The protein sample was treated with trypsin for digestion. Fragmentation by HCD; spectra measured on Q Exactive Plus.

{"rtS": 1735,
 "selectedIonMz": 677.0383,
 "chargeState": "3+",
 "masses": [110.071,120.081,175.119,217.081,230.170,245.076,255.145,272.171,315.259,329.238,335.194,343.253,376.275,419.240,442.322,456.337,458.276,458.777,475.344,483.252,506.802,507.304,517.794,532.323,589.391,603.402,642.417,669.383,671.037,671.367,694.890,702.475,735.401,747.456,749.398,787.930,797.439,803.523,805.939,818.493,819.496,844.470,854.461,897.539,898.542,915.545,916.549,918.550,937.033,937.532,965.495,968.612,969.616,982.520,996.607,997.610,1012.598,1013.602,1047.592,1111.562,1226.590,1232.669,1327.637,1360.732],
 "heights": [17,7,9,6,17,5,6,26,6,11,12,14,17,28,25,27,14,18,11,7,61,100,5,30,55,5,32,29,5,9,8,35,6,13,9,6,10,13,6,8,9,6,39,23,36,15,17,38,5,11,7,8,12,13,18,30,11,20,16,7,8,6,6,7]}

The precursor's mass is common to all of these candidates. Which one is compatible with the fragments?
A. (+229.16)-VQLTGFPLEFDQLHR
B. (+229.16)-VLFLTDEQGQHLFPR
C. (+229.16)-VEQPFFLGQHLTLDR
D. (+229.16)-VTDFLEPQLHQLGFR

Answer B: (+229.16)-VLFLTDEQGQHLFPR. A count of matched b and y ions gives 2 for A, 23 for B, 3 for C and 4 for D.

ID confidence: 99%
Explained peaks: 175.119 (y1 +R), 272.171 (y2 +P), 419.240 (y3 +F), 532.323 (y4 +L), 669.383 (y5 +H), 335.194 (y5^2+), 797.439 (y6 +Q), 854.461 (y7 +G), 982.520 (y8 +Q), 1111.562 (y9 +E), 1226.590 (y10 +D), 1327.637 (y11 +T), 329.238 (b1 +(+229.16)-V), 442.322 (b2 +L), 589.391 (b3 +F), 702.475 (b4 +L), 803.523 (b5 +T), 918.550 (b6 +D), 1047.592 (b7 +E), 1232.669 (b9 +QG), 1360.732 (b10 +Q), 749.398 (b11^2+ +H), 805.939 (b12^2+ +L), 255.145 (y2-17), 965.495 (y8-17), 483.252 (y8-17^2+), 671.037 (parent-18^3+), 671.367 (parent-17^3+), 217.081 (internal-TD), 245.076 (internal-DE), 110.071 (imm H), 120.081 (imm F), 230.170 (intact tag)